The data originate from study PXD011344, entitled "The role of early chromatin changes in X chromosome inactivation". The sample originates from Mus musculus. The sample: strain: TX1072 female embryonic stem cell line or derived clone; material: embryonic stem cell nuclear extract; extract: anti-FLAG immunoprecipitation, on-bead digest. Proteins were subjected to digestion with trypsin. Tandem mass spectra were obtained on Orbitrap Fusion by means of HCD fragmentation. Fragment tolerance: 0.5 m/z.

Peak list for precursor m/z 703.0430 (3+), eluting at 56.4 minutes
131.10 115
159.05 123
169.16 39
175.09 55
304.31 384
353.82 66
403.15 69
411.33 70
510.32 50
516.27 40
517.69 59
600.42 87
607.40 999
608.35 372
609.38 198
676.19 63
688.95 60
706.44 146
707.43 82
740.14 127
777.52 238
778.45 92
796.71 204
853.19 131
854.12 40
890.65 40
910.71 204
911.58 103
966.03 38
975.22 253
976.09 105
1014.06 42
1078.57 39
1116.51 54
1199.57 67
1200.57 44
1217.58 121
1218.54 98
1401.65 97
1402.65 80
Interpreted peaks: {"a2": 131.10, "b2": 159.05, "y1": 175.09, "y5^2+": 304.31, "y6^2+": 353.82, "b4": 403.15, "y3": 411.33, "y4": 510.32, "b5": 516.27, "b11-18^2+": 600.42, "y5": 607.40, "y5 isotope": 608.35, "y6": 706.44, "y6 isotope": 707.43, "y13^2+": 740.14, "y7": 777.52, "y7 isotope": 778.45, "y14^2+": 796.71, "y15^2+": 853.19, "y8": 890.65, "y16^2+": 910.71, "y17-18^2+": 966.03, "y17^2+": 975.22, "b10": 1116.51, "b11-18": 1199.57, "b11": 1217.58, "b11 isotope": 1218.54, "b13": 1401.65, "b13 isotope": 1402.65}
Proposed peptides:
1. SAEDLLERSDTLAVPVHVR (confidence 99%)
Molecular formula: C90H151N27O31; Error: +0.1 ppm; Backbone bonds with an ion: 13 of 18; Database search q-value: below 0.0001; Taxon: Mus musculus